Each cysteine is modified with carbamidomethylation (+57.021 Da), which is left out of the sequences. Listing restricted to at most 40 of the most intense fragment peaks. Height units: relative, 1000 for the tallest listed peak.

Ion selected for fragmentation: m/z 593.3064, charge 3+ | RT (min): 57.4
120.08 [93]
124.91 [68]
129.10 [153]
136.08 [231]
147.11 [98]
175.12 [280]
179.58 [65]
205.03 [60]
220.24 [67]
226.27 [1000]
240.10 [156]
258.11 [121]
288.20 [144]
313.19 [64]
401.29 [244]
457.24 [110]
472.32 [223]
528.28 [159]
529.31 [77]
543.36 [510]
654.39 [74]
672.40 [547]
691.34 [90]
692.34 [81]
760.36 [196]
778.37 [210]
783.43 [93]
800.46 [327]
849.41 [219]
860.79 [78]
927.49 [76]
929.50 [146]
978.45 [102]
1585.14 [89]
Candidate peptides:
1. KAGAEAYSAEQEAAILR, very strong, 99%
Chemical formula: C76H124N22O27
Precursor error: -1.8 ppm
Share of listed intensity explained: 68%
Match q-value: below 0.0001
Neutral mass: 1776.897 Da
Peak assignments: y1 at 175.12; y2 at 288.20; y3 at 401.29; y4 at 472.32; y5 at 543.36; y6 at 672.40; y7 at 800.46; y8 at 929.50; b5 at 457.24; b6 at 528.28; b7 at 691.34; b8 at 778.37; b9 at 849.41; b10 at 978.45; y6-H2O at 654.39; y7-NH3 at 783.43; b3-H2O²⁺ at 120.08; b8-H2O at 760.36; internal EQ-H2O at 240.10; internal EQ at 258.11; imm Y at 136.08

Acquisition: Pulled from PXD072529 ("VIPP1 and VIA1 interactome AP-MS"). Species in the dataset: Synechocystis sp. PCC 6803 and Chlamydomonas reinhardtii. The sample: extract: co-immunoprecipitation eluate, in-gel trypsin digest. The peptides result from digestion with trypsin. Tandem mass spectra were obtained by HCD.